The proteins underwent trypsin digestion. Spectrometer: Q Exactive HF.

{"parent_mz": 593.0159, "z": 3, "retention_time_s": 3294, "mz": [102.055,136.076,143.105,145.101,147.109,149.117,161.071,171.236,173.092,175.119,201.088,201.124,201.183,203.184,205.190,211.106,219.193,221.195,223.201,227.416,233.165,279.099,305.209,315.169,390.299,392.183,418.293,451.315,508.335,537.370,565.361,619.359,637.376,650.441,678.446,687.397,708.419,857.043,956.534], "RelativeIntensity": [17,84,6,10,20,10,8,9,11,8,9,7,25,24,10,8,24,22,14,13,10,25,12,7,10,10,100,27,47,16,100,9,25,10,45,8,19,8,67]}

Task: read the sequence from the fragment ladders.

Charge 3+ and m/z 593.0159 put the neutral mass of the precursor at 1776.026 Da.

y ladder, read from the C-terminal end, beginning with water plus a proton (19.018):
y1 451.315: +432.297 = K(+304.21)
y2 508.335: +57.020 = G
y3 637.376: +129.041 = E
y4 708.419: +71.043 = A
How far from the last y ion to MH+? 1068.61 = an unresolved gap

b series, read from the N-terminus, starting from a proton (1.007):
b1 418.293: +417.286 = L/I with the terminal +304.21
b2 565.361: +147.068 = F
b3 678.446: +113.085 = L/I
b5 956.534: +278.088 = possibly D + Y, or M + M(+15.99)

The complement of y 708.419 lies 113.09 from b 956.534: L/I

Reading, N- to C-terminus: (+304.21)-LFL{278.088}LAEGK(+304.21) (unresolved stretches are given as masses). Read L as L or I.

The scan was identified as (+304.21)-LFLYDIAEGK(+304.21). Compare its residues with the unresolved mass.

Gap 278.088 -> YD (278.090)
Whole peptide: calculated 1776.028 Da, measured 1776.026.

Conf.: high, 99%
Fragment assignments: 565.361 (b2), 418.293 (b1), 136.076 (imm(Y)), 956.534 (b5), 508.335 (y2), 678.446 (b3), 451.315 (y1), 637.376 (y3), 708.419 (y4), 102.055 (imm(E)), 537.370 (a2), 305.209 (intact tag), 173.092 (internal AE-CO), 390.299 (a1), 650.441 (a3), 201.088 (internal AE), 619.359 (y3-H2O)